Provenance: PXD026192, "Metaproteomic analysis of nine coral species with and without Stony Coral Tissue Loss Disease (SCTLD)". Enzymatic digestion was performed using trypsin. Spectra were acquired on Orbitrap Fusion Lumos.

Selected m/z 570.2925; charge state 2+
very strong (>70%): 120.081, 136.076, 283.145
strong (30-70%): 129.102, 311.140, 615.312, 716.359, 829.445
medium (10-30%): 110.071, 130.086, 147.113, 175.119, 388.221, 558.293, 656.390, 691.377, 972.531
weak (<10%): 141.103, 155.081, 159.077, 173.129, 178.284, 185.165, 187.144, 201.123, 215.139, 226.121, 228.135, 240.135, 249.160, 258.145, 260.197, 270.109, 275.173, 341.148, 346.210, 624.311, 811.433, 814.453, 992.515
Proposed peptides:
* FYLTGPDAQK	very strong, 99%
Modifications: none; Chemical formula: C53H78N12O16; Monoisotopic mass: 1138.5659 Da; Share of listed intensity explained: 80%; Backbone bonds with an ion: 8 of 9; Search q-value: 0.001; Observed mass: 1138.570 Da; Order not shown by the fragments: P6-D7
Assignments: 283.145 -> a2, 136.076 -> imm. Y, 120.081 -> imm. F, 716.359 -> y7, 829.445 -> y8, 311.140 -> b2, 615.312 -> y6, 129.102 -> y1-H2O, 147.113 -> y1, 558.293 -> y5, 130.086 -> y1-NH3, 992.515 -> y9, 346.210 -> y3, 275.173 -> y2, 215.139 -> int LT, 155.081 -> int GP, 258.145 -> y2-NH3, 811.433 -> y8-H2O, 187.144 -> int LT-CO, 159.077 -> int TG, 341.148 -> int GPDA, 270.109 -> int GPD